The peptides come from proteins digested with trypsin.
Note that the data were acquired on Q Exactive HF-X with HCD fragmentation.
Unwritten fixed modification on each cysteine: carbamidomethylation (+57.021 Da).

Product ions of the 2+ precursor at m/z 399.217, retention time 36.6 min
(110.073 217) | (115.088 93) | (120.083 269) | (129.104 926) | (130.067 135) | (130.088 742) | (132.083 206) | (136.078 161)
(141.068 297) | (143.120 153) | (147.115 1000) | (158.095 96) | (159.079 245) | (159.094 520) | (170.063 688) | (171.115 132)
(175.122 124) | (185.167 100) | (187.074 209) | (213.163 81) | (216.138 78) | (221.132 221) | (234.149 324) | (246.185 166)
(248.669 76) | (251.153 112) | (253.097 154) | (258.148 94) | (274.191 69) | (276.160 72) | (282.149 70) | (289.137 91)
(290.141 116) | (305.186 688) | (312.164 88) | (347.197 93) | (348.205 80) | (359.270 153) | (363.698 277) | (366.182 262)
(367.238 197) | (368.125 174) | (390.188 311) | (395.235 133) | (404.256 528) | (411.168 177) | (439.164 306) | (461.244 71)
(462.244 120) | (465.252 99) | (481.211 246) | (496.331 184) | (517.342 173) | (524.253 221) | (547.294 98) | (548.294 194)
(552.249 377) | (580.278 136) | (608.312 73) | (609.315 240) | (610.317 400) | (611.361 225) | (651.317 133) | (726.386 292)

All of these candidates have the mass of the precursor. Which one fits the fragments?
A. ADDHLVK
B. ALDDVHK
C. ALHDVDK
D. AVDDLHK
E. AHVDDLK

Answer: A
Looking at matched b and y ions, we get 12 for A, 4 for B, 4 for C, 5 for D and 4 for E.

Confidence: very strong
Ions assigned:
110.073 imm H
129.104 y1-H2O
130.088 y1-NH3
147.115 y1
159.079 a2
187.074 b2
246.185 y2
248.669 y4²⁺
359.270 y3
363.698 y6²⁺
366.182 int(DHL)
368.125 int(DDH)
411.168 a4
439.164 b4
465.252 int(DHLV)
481.211 int(DDHL)
496.331 y4
524.253 a5
552.249 b5
611.361 y5
651.317 b6
726.386 y6